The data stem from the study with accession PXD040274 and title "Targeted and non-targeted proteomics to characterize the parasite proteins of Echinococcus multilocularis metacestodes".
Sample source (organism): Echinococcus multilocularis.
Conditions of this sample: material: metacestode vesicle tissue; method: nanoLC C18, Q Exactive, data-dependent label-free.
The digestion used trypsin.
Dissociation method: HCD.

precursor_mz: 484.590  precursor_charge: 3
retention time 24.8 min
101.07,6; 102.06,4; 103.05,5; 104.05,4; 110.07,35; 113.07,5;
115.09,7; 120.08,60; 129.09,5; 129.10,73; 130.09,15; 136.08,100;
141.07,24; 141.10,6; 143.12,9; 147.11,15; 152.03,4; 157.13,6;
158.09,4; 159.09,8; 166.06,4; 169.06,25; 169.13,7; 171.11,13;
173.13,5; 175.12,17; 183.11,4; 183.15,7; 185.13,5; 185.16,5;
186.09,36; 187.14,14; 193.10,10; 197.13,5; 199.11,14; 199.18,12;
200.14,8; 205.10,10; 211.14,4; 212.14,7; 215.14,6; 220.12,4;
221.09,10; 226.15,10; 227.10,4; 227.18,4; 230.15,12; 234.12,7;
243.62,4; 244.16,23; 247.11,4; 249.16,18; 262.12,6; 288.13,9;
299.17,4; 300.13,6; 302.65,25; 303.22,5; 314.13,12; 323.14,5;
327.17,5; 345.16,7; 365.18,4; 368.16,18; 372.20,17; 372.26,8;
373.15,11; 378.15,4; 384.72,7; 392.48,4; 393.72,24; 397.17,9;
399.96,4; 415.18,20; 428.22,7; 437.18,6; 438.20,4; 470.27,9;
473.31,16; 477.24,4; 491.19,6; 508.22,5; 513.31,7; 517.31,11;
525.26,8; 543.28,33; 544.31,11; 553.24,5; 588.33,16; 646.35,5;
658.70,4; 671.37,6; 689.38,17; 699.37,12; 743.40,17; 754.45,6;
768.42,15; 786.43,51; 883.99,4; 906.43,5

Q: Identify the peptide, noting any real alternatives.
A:
  ANFGYIPTDTKPK | firm, 99%

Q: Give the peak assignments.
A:
120.08  immonium F
129.10  y1-18
130.09  y1-17
136.08  immonium Y
147.11  y1
158.09  a2
169.06  b2-17
186.09  b2
226.15  y2-18
244.16  y2
314.13  internal PTD
368.16  internal FGY
372.26  y3
373.15  b4-17
384.72  y7-18^2+
393.72  y7^2+
415.18  internal PTDT
473.31  y4
543.28  internal PTDTK
553.24  b5
588.33  y5
671.37  y6-18
689.38  y6
768.42  y7-18
786.43  y7